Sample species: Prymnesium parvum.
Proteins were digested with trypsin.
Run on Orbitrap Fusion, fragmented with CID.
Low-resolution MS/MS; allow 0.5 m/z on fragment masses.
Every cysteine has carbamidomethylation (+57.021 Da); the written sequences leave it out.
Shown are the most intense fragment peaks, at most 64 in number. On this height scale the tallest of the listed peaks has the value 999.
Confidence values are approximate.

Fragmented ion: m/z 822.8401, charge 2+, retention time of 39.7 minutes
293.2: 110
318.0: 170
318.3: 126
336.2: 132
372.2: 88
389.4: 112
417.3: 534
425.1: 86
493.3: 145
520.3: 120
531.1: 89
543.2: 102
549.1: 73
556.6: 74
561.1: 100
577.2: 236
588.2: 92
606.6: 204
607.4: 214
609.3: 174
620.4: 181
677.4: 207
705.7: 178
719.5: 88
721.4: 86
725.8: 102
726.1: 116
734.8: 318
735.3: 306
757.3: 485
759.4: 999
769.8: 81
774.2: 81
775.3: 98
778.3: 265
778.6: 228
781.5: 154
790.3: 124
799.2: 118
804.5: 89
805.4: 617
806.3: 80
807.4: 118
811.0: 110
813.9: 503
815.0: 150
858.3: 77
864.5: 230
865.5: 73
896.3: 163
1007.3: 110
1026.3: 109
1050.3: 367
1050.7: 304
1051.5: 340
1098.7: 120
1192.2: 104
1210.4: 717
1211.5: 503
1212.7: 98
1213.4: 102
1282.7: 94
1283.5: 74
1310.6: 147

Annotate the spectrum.
| m/z | ion |
|---|---|
| 1210.4 | y11 |
| 417.3 | b4-18 |
| 1211.5 | y11 13C |
| 813.9 | precursor-18^2 |
| 1050.3 | y10 |
| 734.8 | b13^2 |
| 577.2 | b5-18 |
| 864.5 | y8 |
| 620.4 | y6 |
| 896.3 | b8 |
| 781.5 | b7 |
| 336.2 | b3 |
| 1007.3 | b9-18 |
| 1282.7 | b11 |
| 1283.5 | b11 13C |
| 865.5 | y8 13C |

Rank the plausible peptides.
  YATVCGEDETRGESA (99%)

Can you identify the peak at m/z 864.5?
The identity of the m/z 864.5 peak is y8: the last 8 residues (DETRGESA), charge 1+.

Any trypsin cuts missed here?
Yes; the enzyme missed 1, after R11.